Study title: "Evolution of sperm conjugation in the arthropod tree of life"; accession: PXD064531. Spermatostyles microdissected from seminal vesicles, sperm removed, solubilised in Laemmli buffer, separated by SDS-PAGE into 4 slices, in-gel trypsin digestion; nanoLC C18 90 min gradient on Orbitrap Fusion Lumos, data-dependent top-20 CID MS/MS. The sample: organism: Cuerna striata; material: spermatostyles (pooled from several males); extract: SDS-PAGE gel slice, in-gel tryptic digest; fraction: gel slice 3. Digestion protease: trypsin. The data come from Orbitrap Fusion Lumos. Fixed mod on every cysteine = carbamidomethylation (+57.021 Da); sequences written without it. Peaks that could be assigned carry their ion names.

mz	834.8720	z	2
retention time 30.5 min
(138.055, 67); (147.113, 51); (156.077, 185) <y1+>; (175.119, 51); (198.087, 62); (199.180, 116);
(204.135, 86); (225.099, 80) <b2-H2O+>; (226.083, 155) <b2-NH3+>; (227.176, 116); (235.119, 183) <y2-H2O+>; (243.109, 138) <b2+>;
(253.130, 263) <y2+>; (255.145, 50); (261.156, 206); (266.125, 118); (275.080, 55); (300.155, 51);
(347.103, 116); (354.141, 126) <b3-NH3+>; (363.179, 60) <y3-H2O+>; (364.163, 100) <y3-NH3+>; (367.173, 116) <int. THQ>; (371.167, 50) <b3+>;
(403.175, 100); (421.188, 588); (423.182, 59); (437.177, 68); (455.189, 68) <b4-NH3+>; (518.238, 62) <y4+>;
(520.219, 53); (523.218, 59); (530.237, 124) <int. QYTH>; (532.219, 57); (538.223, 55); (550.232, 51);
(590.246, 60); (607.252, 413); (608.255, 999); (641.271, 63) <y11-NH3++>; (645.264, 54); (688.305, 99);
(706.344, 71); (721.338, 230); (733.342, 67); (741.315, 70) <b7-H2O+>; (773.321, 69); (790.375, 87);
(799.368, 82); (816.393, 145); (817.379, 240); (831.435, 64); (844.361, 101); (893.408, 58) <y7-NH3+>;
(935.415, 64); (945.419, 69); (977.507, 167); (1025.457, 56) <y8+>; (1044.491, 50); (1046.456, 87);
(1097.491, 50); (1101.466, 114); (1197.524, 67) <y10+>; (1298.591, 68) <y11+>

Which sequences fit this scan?
QNQTTADQYTHQPH
Estimated confidence: near certain

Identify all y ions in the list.
y1, y2, y4, y8, y10 and y11.

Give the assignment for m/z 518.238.
m/z 518.238 represents y4+, namely the last 4 residues (HQPH), charge 1+.

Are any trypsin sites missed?
Missed sites: 0.